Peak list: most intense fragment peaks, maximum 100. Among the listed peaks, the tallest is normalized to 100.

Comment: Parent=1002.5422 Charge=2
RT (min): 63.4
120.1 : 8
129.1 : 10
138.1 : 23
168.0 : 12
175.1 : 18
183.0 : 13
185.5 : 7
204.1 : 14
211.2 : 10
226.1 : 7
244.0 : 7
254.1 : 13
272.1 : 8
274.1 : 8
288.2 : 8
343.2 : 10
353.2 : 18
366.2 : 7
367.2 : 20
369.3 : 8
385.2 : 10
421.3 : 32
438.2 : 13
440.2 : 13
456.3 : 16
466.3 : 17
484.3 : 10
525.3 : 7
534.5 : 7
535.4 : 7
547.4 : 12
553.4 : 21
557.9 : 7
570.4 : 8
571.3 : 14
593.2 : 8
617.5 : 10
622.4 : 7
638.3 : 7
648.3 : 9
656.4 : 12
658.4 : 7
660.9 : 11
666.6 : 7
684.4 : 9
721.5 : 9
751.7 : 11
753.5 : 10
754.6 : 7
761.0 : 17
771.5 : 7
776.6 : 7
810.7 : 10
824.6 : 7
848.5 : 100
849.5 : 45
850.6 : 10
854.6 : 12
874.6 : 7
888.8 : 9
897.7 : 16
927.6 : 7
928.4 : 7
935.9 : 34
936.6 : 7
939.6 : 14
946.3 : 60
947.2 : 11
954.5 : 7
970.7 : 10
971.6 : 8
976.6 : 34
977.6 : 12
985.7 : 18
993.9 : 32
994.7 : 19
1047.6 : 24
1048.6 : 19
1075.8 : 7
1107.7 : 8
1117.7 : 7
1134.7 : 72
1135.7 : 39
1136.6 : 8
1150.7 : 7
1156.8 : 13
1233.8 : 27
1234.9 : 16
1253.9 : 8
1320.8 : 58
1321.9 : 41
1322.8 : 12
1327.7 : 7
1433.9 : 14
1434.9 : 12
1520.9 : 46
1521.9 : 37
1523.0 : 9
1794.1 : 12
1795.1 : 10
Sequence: LPSSVSLSVSAKPSAGDFVR
Assignment confidence: secure, 99%
Alternative assignments: none in contention
Modified residues: none | Mass error: +0.5 ppm | Intensity explained: 67% | Backbone bonds with an ion: 16 of 19 | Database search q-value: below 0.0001 | Protein match: Uncharacterized protein (TGME49_234270, S8GEH3) | Position in protein: 1315-1334 | Neutral mass: 2003.070 Da | Order not shown by the fragments: S14-A15, G16-D17
Interpreted peaks:
120.1	imm(F)
175.1	y1
211.2	b2
274.1	y2
367.2	b4-18
385.2	b4
421.3	y3
456.3	a5
466.3	b5-18
484.3	b5
553.4	b6-18
571.3	b6
593.2	y5
617.5	y12(2+)
656.4	a7
660.9	y13(2+)
666.6	b7-18
684.4	b7
751.7	y7
753.5	b8-18
761.0	y15(2+)
771.5	b8
810.7	y16(2+)
848.5	y8
849.5	y8 isotope
897.7	y18(2+)
939.6	b10-18
946.3	y19(2+)
976.6	y9
977.6	y9 isotope
993.9	p-18(2+)
1047.6	y10
1048.6	y10 isotope
1117.7	y11-17
1134.7	y11
1135.7	y11 isotope
1156.8	b12
1233.8	y12
1234.9	y12 isotope
1253.9	b13
1320.8	y13
1321.9	y13 isotope
1433.9	y14
1434.9	y14 isotope
1520.9	y15
1521.9	y15 isotope
1794.1	y18
1795.1	y18 isotope

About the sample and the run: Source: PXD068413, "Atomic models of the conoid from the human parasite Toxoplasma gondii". Source organism: Toxoplasma gondii. Proteolytic enzyme: trypsin. Note that the instrument was Orbitrap Eclipse. Fragments were measured at unit resolution, so match them within 0.5 m/z.